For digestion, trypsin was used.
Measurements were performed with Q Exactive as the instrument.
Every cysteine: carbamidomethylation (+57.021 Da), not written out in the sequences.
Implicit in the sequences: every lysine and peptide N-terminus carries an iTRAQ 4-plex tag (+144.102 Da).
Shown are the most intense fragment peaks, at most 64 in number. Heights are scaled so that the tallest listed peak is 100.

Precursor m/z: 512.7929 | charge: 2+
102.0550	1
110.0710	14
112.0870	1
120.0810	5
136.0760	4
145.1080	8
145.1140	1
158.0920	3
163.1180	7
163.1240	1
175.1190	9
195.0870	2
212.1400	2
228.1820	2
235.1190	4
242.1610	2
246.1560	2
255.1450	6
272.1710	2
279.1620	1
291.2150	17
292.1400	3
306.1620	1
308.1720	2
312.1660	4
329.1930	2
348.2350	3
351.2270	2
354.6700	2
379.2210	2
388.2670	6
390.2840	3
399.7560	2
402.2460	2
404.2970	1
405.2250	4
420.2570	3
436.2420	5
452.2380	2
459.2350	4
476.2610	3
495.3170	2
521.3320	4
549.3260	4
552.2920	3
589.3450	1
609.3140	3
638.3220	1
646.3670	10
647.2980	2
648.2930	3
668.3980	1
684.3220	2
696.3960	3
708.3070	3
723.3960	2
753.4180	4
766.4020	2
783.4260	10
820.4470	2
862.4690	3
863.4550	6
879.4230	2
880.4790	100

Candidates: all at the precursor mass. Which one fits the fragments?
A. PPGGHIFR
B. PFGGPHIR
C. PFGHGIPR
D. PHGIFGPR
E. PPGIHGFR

Answer: D

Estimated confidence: almost certain
Peaks accounted for: imm. H (110.0710) | imm. R-NH3 (112.0870) | imm. F (120.0810) | whole tag (145.1080) | y1-NH3 (158.0920) | y1 (175.1190) | b1 (242.1610) | y2-NH3 (255.1450) | y2 (272.1710) | int HGI (308.1720) | y3-NH3 (312.1660) | y3 (329.1930) | a2 (351.2270) | b2 (379.2210) | b3 (436.2420) | y4-NH3 (459.2350) | y4 (476.2610) | a4 (521.3320) | b4 (549.3260) | y5 (589.3450) | y6 (646.3670) | a5 (668.3980) | b5 (696.3960) | b6 (753.4180) | y7-NH3 (766.4020) | y7 (783.4260)